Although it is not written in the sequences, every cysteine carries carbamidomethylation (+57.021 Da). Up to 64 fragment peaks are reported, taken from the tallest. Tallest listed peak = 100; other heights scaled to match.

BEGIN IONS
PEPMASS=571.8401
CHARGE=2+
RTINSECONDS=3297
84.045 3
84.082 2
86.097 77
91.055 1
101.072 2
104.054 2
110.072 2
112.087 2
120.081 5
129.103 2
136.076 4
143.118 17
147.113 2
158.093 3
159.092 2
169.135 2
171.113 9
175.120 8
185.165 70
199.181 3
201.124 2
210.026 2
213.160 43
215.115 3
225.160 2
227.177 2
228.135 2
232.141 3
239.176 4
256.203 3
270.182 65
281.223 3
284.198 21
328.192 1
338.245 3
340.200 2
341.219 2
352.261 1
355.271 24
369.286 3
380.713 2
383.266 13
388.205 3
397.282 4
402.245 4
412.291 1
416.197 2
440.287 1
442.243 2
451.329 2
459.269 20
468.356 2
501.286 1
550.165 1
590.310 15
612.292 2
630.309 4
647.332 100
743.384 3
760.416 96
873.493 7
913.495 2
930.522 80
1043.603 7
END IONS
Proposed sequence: VLGILGMGGIGR
ID confidence: 0.99
Other candidates: none in contention
Elemental formula: C50H91N15O13S | Monoisotopic mass: 1141.6641 Da | Precursor error: +1.3 ppm | Bond coverage: 10 of 11 | Measured neutral mass: 1141.666 Da
Interpreted peaks:
ion	m/z
y7	647.33
y8	760.42
y10	930.52
imm(L/I)	86.10
a2	185.17
b3	270.18
b2	213.16
a4	355.27
int LGI	284.20
y5	459.27
int LG-CO	143.12
y6	590.31
b4	383.27
int LG	171.11
y1	175.12
y9	873.49
y11	1043.60
y4	402.25
int LGIL	397.28
y7-NH3	630.31
int IL-CO	199.18
y2	232.14
y2-NH3	215.12
y1-NH3	158.09
y8-NH3	743.38
int GGI	228.14
y5-NH3	442.24
int GILG	341.22
imm(M)	104.05
imm(R-NH3)	112.09
y10-NH3	913.50
int IL	227.18
y8++	380.71

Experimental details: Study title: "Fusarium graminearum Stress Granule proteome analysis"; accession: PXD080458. The sample material stems from Fusarium graminearum. Sample conditions: extract: stress granule-enriched fraction. Digested with trypsin. Note that the instrument was Q Exactive.